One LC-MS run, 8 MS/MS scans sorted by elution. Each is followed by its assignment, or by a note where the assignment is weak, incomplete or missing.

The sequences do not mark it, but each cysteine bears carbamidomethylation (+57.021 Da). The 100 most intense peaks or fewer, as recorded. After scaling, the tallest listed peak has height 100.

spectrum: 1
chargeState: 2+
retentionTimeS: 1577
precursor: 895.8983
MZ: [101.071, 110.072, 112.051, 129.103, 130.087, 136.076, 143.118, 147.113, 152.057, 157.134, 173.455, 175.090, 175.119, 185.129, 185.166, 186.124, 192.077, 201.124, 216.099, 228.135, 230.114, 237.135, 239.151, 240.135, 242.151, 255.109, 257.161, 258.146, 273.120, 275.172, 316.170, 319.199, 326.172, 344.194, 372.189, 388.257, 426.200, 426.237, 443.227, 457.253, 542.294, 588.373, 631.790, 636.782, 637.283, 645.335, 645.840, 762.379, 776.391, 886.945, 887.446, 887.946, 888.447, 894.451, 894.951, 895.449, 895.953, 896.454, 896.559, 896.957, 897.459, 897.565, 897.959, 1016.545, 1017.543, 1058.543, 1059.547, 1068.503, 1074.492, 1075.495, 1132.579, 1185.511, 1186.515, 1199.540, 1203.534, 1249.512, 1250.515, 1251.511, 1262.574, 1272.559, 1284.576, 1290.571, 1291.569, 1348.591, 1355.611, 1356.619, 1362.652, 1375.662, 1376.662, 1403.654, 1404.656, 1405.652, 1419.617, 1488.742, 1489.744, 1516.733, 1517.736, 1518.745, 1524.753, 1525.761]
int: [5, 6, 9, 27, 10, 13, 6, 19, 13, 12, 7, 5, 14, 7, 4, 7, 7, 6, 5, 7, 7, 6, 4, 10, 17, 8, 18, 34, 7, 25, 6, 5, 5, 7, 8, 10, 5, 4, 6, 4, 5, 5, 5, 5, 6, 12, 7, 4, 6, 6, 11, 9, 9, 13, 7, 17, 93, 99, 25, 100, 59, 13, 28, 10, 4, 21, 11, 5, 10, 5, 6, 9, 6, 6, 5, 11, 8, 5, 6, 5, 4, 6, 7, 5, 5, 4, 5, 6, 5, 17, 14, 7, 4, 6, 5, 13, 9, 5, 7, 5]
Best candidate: GTNVAVGAENM(ox)YYED(me)K
Chance of being right: 0.35
Interpreted peaks:
147.11: y1
1249.51: y10
1348.59: y11
1419.62: y12
273.12: b3
372.19: b4
443.23: b5
542.29: b6
129.10: y1-H2O
130.09: y1-NH3
258.15: y2-H2O
1185.51: y10-CH4SO
1284.58: y11-CH4SO
1355.61: y12-CH4SO
255.11: b3-H2O
426.20: b5-NH3
344.19: a4
228.14: int. AVG
136.08: Imm-Y
1186.52: y10-CH4SO M+1
1250.52: y10 M+1
1251.51: y10 M+2
1356.62: y12-CH4SO M+1

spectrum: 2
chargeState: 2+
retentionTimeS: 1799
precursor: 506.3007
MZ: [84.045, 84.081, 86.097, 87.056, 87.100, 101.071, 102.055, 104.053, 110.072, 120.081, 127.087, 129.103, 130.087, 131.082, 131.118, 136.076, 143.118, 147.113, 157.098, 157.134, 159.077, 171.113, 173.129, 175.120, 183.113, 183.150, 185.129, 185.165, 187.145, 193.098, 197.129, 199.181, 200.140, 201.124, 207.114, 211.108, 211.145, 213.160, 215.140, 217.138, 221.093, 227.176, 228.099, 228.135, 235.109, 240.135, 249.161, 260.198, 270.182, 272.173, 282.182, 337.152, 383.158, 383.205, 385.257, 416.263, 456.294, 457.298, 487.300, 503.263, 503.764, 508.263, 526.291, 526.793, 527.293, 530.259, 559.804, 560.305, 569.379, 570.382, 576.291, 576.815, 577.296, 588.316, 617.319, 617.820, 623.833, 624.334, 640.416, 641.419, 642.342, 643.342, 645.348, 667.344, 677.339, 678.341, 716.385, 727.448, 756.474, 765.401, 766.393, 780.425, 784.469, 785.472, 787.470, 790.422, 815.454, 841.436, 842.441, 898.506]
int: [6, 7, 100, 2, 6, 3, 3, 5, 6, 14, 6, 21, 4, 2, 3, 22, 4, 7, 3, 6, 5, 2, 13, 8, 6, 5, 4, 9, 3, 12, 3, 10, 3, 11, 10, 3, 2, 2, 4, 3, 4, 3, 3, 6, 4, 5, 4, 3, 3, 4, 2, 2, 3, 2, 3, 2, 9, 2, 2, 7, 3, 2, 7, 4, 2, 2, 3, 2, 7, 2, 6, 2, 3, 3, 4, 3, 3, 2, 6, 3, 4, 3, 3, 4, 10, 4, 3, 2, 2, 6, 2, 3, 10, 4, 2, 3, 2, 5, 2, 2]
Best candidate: LNGSALALPR
Chance of being right: 0.99
Interpreted peaks:
175.12: y1
272.17: y2
385.26: y3
456.29: y4
569.38: y5
640.42: y6
727.45: y7
784.47: y8
898.51: y9
228.14: b2
211.11: b2-NH3
200.14: a2
282.18: int. ALP
86.10: Imm-L/I
87.06: Imm-N
87.10: Imm-L/I M+1
457.30: y4 M+1
570.38: y5 M+1
641.42: y6 M+1
785.47: y8 M+1

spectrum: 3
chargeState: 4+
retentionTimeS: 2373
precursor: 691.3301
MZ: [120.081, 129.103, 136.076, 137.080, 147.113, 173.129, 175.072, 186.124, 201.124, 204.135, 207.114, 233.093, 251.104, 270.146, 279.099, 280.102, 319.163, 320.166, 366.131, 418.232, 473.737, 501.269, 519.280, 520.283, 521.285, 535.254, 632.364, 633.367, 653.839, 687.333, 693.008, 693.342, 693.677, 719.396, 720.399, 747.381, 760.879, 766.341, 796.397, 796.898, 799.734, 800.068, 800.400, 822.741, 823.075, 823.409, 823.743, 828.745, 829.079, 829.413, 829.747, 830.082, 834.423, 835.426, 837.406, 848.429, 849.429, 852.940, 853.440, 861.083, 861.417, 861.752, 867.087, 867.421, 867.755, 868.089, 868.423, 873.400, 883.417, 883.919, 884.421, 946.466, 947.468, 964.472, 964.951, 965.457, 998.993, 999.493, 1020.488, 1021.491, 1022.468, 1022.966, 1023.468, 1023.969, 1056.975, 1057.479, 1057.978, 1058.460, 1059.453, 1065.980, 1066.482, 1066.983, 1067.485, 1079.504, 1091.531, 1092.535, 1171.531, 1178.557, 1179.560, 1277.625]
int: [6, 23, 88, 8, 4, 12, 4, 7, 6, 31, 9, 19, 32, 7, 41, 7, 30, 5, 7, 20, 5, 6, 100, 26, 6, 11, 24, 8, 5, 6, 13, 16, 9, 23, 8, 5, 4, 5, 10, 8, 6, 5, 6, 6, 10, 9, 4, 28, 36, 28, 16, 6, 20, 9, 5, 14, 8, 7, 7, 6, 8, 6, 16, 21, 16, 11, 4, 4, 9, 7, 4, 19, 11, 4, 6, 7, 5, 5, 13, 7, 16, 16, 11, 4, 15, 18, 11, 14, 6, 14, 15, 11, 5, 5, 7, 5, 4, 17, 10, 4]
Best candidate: YDSSQGKYELADKVSAGEDSITVDGK
Chance of being right: 0.75
Interpreted peaks:
147.11: y1
204.14: y2
319.16: y3
418.23: y4
519.28: y5
632.36: y6
719.40: y7
834.42: y8
1020.49: y10
1091.53: y11
1178.56: y12
1277.63: y13
760.88: y15++
796.40: y16++
852.94: y17++
998.99: y19++
799.73: y23+++
828.75: y24+++
867.09: y25+++
279.10: b2
366.13: b3
766.34: b7
1171.53: b10
964.95: b18++
1022.47: b19++
1065.98: b20++
129.10: y1-H2O
186.12: y2-H2O
501.27: y5-H2O
1056.98: b20-H2O++
251.10: a2
173.13: int. SI-CO
175.07: int. SS
201.12: int. SI
136.08: Imm-Y
137.08: Imm-Y M+1
280.10: b2 M+1
320.17: y3 M+1
520.28: y5 M+1
521.29: y5 M+2
633.37: y6 M+1
720.40: y7 M+1
796.90: y16++ M+1
800.07: y23+++ M+1
800.40: y23+++ M+2
829.08: y24+++ M+1
829.41: y24+++ M+2
829.75: y24+++ M+3
835.43: y8 M+1
853.44: y17++ M+1
867.42: y25+++ M+1
867.76: y25+++ M+2
868.09: y25+++ M+3
965.46: b18++ M+1
999.49: y19++ M+1
1021.49: y10 M+1
1022.97: b19++ M+1
1023.47: b19++ M+2
1023.97: b19++ M+3
1057.48: b20-H2O++ M+1
1057.98: b20-H2O++ M+2
1066.48: b20++ M+1
1066.98: b20++ M+2
1067.49: b20++ M+3
1092.54: y11 M+1
1179.56: y12 M+1

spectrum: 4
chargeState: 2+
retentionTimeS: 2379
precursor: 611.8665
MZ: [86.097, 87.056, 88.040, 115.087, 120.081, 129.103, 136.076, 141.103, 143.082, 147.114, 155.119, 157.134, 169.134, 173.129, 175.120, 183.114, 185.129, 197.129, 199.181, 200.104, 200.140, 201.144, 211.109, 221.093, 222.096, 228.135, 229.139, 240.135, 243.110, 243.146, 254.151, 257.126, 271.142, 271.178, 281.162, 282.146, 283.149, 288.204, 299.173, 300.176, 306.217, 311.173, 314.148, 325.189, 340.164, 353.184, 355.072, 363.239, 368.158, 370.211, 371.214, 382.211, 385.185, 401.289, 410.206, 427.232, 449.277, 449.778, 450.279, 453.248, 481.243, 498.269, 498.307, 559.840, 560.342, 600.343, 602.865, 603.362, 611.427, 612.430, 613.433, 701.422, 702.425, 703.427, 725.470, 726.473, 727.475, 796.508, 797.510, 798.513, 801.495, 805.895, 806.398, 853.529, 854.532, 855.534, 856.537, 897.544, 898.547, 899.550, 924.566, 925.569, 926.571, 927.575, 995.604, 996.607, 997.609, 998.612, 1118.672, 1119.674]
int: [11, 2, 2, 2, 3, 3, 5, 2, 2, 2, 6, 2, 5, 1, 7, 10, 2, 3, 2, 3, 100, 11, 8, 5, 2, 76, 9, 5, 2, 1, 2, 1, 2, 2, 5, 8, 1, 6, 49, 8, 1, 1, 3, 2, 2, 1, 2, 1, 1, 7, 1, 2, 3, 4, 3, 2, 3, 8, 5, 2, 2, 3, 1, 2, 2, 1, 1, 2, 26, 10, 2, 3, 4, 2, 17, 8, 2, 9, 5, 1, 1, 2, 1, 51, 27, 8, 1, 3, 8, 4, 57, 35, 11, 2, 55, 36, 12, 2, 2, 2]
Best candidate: NLAAGANPILLR
Chance of being right: 0.75
Interpreted peaks:
175.12: y1
288.20: y2
401.29: y3
725.47: y6
363.24: y6++
796.51: y7
853.53: y8
924.57: y9
995.60: y10
498.31: y10++
228.14: b2
299.17: b3
370.21: b4
427.23: b5
498.27: b6
211.11: b2-NH3
281.16: b3-H2O
282.15: b3-NH3
353.18: b4-NH3
410.21: b5-NH3
481.24: b6-NH3
87.06: a1
200.14: a2
271.18: a3
602.87: precursor-H2O++
603.36: precursor-NH3++
115.09: int. AA-CO
143.08: int. AA
157.13: int. LA-CO
185.13: int. LA
200.10: int. AAG
243.11: int. GAN
271.14: int. AAGA
314.15: int. AGAN
325.19: int. NPI
340.16: int. GANP
86.10: Imm-L/I
201.14: a2 M+1
229.14: b2 M+1
283.15: b3-NH3 M+1
300.18: b3 M+1
371.21: b4 M+1
726.47: y6 M+1
727.48: y6 M+2
797.51: y7 M+1
798.51: y7 M+2
854.53: y8 M+1
855.53: y8 M+2
856.54: y8 M+3
925.57: y9 M+1
926.57: y9 M+2
927.58: y9 M+3
996.61: y10 M+1
997.61: y10 M+2
998.61: y10 M+3

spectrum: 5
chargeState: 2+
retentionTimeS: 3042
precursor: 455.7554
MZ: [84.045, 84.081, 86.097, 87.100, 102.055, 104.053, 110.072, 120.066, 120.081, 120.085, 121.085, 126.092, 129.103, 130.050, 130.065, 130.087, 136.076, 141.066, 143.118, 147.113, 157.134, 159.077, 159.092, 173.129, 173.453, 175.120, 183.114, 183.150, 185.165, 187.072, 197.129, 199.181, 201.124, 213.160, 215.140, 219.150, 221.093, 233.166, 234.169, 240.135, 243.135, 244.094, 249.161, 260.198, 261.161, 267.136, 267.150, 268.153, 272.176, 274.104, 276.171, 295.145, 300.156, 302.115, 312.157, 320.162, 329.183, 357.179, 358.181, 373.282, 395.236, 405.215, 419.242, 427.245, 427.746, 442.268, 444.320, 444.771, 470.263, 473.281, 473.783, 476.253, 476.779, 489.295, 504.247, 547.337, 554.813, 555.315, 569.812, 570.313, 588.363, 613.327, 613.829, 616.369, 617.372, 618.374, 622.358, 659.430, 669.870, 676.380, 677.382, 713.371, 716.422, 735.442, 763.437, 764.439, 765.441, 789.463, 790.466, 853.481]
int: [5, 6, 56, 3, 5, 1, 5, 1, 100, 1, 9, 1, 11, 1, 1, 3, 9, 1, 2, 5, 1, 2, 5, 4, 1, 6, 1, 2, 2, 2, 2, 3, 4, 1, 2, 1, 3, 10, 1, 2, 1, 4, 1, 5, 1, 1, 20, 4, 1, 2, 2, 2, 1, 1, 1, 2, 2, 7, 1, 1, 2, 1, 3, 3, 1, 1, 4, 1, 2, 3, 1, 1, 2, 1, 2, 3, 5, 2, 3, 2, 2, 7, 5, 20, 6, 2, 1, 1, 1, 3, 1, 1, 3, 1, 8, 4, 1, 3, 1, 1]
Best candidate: FFGDALIK
Chance of being right: 0.98
Interpreted peaks:
147.11: y1
260.20: y2
373.28: y3
444.32: y4
616.37: y6
763.44: y7
295.15: b2
129.10: y1-H2O
130.09: y1-NH3
267.15: a2
159.08: int. DA-CO
187.07: int. DA
244.09: int. GDA
300.16: int. DAL
357.18: int. GDAL
84.08: Imm-K-NH3
86.10: Imm-L/I
120.08: Imm-F
87.10: Imm-L/I M+1
121.09: Imm-F M+1
268.15: a2 M+1
358.18: int. GDAL M+1
617.37: y6 M+1
618.37: y6 M+2
764.44: y7 M+1
765.44: y7 M+2

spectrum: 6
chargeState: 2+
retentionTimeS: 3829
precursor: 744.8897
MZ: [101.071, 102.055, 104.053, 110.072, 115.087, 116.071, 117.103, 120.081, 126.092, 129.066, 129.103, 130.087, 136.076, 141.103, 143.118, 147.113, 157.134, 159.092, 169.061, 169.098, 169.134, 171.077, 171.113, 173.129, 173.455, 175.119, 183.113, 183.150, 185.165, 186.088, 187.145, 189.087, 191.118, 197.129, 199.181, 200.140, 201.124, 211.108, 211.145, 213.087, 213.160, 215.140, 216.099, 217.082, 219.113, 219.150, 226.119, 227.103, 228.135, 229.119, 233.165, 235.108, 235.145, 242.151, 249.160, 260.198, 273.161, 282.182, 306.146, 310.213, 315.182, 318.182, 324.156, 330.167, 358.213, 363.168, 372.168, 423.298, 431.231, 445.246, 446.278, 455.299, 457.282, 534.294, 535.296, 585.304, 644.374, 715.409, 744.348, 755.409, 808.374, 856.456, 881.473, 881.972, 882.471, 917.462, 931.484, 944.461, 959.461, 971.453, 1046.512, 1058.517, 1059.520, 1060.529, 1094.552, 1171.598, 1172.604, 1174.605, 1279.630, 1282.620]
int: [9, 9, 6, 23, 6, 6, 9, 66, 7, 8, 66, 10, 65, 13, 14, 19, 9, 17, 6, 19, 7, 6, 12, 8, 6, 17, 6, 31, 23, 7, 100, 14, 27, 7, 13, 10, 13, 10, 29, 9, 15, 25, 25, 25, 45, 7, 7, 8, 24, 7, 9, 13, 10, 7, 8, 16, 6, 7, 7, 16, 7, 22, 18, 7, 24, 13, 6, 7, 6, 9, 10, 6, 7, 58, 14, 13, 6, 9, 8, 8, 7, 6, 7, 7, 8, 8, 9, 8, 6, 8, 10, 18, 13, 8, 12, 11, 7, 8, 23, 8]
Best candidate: FAVLSDTAVFQYK
Chance of being right: 0.90
Interpreted peaks:
147.11: y1
585.30: y4
755.41: y6
856.46: y7
1058.52: y9
1171.60: y10
219.11: b2
318.18: b3
129.10: y1-H2O
130.09: y1-NH3
191.12: a2
101.07: Imm-Q
120.08: Imm-F
136.08: Imm-Y
1059.52: y9 M+1
1060.53: y9 M+2
1172.60: y10 M+1

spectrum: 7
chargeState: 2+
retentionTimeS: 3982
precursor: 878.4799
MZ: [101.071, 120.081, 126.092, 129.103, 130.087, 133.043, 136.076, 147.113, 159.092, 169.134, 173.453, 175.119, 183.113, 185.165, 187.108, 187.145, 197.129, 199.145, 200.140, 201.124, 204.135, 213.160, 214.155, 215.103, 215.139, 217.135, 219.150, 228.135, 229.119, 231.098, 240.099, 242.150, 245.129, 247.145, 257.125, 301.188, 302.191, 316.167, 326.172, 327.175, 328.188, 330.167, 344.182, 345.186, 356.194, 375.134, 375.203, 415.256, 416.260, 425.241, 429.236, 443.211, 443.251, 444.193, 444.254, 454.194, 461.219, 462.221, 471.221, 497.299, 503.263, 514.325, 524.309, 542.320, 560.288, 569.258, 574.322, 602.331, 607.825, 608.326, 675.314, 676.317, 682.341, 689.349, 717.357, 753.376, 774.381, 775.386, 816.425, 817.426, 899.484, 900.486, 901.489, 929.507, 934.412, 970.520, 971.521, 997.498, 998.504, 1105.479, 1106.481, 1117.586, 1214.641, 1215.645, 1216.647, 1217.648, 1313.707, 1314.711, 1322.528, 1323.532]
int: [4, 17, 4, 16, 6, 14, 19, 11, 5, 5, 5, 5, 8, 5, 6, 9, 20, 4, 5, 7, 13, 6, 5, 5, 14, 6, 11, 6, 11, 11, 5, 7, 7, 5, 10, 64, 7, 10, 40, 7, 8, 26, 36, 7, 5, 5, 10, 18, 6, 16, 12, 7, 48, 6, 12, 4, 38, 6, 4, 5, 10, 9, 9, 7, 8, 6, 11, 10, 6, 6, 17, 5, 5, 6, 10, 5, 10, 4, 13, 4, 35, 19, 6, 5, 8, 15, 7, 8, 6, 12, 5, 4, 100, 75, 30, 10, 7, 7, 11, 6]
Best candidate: LTEVVPFAPIDE(me)NVAK
Chance of being right: 0.55
Interpreted peaks:
147.11: y1
574.32: y5
689.35: y6
899.48: y8
970.52: y9
1117.59: y10
1214.64: y11
607.83: y11++
1313.71: y12
215.14: b2
344.18: b3
443.25: b4
542.32: b5
129.10: y1-H2O
130.09: y1-NH3
200.14: y2-H2O
201.12: y2-NH3
197.13: b2-H2O
326.17: b3-H2O
425.24: b4-H2O
524.31: b5-H2O
187.15: a2
415.26: a4
514.33: a5
316.17: int. PFA
328.19: int. EVV
330.17: int. TEV
429.24: int. TEVV
682.34: int. PIDE(me)NV
120.08: Imm-F
327.18: b3-H2O M+1
345.19: b3 M+1
416.26: a4 M+1
444.25: b4 M+1
608.33: y11++ M+1
900.49: y8 M+1
901.49: y8 M+2
971.52: y9 M+1
1215.65: y11 M+1
1216.65: y11 M+2
1217.65: y11 M+3
1314.71: y12 M+1

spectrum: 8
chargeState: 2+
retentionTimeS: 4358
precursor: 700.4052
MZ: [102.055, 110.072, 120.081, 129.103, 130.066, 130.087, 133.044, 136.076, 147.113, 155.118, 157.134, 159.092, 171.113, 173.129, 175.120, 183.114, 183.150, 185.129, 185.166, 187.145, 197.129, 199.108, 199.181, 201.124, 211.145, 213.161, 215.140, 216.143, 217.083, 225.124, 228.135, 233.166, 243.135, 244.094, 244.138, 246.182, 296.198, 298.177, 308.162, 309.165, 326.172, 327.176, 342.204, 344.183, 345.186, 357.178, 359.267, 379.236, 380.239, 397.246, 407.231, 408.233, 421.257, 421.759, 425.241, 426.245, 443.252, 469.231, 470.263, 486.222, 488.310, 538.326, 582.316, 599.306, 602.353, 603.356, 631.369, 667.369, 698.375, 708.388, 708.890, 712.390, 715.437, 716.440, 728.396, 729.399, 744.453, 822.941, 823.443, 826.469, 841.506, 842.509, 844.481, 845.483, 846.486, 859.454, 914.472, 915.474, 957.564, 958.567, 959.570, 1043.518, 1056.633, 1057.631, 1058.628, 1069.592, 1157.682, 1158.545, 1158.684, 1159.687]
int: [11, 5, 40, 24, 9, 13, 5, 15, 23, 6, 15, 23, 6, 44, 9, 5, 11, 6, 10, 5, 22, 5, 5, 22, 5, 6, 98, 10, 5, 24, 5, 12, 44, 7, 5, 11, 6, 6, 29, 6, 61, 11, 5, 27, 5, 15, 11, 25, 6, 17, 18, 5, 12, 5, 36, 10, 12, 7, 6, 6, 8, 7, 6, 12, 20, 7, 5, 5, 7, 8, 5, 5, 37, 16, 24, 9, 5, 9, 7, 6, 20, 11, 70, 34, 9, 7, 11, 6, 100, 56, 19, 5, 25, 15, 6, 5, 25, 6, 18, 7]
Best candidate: none found

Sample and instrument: Sample conditions: organism: mouse cecal microbiota; treatment: 100% U-13C glucose labelling; medium: deoxygenated M9 medium with 0.3 g/L sodium thioglycolate; setting: anaerobic incubation. Protease used: trypsin. The fragmentation method was HCD, and the measurements were made on Orbitrap Fusion Lumos.